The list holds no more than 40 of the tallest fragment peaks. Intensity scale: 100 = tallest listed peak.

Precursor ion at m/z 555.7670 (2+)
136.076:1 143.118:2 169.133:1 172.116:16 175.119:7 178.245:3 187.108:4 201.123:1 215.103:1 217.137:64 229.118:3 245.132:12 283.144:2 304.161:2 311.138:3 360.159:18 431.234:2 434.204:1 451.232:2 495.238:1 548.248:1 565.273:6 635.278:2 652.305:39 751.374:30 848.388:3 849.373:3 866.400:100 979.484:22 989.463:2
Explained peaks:
y7 866.400
a2 217.137
y5 652.305
y6 751.374
y8 979.484
b3 360.159
b2 245.132
y1 175.119
y4 565.273
internal VS 187.108
y7-NH3 849.373
y7-H2O 848.388
internal LD 229.118
y3 451.232
y5-NH3 635.278
y2 304.161
y4-NH3 548.248
y3-NH3 434.204
internal LD-CO 201.123
internal DV 215.103
Candidates:
* MLDVSNFER [very strong, 99%]
Formula: C47H75N13O16S
Mass error: +1.7 ppm
Bond coverage: 8 of 8
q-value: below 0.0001
Precursor neutral mass: 1109.519 Da

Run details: Source organism: Moorella thermoacetica ATCC 39073. The sample: strain: ATCC 39073. The digesting enzyme was trypsin. Fragmentation by HCD; spectra measured on Orbitrap Fusion Lumos.